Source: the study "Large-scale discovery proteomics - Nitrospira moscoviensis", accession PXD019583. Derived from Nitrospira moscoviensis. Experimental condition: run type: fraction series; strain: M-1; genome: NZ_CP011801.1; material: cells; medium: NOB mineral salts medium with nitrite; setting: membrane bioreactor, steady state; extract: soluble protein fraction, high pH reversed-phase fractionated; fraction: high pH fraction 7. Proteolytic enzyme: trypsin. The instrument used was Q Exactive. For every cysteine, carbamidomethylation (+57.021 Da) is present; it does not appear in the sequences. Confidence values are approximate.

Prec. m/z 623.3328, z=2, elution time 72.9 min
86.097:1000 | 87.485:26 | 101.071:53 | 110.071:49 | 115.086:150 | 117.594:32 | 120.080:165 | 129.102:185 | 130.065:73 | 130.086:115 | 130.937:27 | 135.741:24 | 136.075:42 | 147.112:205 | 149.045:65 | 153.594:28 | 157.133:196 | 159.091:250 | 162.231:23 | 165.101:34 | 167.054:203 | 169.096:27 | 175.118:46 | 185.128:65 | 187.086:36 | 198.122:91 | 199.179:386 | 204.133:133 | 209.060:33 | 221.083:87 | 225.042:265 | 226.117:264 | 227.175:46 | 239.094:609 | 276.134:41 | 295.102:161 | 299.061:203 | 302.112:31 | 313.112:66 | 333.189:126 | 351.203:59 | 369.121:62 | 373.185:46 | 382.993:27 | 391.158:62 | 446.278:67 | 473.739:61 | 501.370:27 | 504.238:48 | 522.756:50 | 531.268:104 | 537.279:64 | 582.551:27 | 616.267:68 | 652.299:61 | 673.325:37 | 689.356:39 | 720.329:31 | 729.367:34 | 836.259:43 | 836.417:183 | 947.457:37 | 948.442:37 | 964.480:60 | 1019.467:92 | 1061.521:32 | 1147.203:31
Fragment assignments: 86.097 is imm L/I, 101.071 is imm Q, 120.080 is imm F, 129.102 is y1-H2O, 130.086 is y1-NH3, 147.112 is y1, 157.133 is a2, 159.091 is imm W, 185.128 is b2, 333.189 is y2, 373.185 is int. PQF, 391.158 is int. FQD, 446.278 is y3, 473.739 is y7-H2O^2, 504.238 is int. FQDL, 522.756 is y8-NH3^2, 531.268 is y8^2, 616.267 is int. PQFQD, 689.356 is y5, 836.417 is y6, 947.457 is y7-NH3, 964.480 is y7, 1061.521 is y8
Best hit: LAPQFQDLWK
Chance of being right: 0.99
Matched intensity: 45%
Cleavages seen: 7 of 9
Source protein: Methionine--tRNA ligase (metG, A0A0K2GGT8)
Location: 76-85
Neutral mass: 1244.651 Da
Stretches of unproven order: L1-A2, Q6-D7